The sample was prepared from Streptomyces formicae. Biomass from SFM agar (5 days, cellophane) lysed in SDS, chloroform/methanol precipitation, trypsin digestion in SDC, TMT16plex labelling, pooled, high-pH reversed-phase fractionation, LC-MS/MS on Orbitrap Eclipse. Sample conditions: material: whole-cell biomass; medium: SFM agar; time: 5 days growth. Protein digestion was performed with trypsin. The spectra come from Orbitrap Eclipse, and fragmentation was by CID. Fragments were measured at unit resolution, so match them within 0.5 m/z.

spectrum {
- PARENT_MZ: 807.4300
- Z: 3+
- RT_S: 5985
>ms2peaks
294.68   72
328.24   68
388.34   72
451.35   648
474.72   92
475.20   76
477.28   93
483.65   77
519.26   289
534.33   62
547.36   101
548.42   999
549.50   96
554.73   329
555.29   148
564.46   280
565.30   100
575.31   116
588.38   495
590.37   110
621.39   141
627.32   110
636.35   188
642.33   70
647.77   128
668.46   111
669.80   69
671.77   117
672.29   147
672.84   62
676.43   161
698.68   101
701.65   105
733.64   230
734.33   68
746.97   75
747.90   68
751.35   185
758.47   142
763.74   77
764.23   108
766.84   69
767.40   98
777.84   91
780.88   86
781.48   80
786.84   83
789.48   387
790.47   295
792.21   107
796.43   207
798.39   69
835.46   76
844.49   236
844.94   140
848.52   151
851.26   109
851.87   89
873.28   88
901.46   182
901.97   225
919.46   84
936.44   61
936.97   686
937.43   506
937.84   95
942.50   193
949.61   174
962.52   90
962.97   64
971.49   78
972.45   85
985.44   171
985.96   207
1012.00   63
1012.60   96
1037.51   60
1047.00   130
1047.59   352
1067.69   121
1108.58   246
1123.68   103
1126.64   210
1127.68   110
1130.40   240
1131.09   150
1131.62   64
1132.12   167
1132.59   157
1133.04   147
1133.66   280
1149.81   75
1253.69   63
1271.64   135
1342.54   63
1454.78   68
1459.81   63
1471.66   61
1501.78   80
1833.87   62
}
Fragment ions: {"y1": 451.35, "y2": 588.38, "y2^2": 294.68, "y3": 701.65, "y4": 848.52, "y5": 949.61, "y7": 1149.81, "y7^2": 575.31, "y10": 1454.78, "y15^2": 972.45, "b2": 477.28, "b3": 590.37, "b5": 734.33, "b6": 835.46, "b8": 1037.51, "b8^2": 519.26, "b9": 1108.58, "b9^2": 554.73, "b10": 1271.64, "b10^2": 636.35, "b11": 1342.54, "b11^2": 672.29, "b12": 1471.66, "b13^2": 786.84, "b16^2": 985.96, "y7-NH3": 1132.59, "b10-H2O": 1253.69, "b10-H2O^2": 627.32}
Rank 1: [TMTpro]-GDIGSTMAAYAETFLHK[TMTpro]
ID confidence: 99%
Molecular formula: C96[13C]14H172N22[15N]4O32S
Error: -0.9 ppm
Bond coverage: 14 of 16
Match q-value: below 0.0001
Source protein: Orotidine 5'-phosphate decarboxylase (pyrF, A0A291Q3V2)
Observed mass: 2419.268 Da
Order not shown by the fragments: G1-D2, G4-S5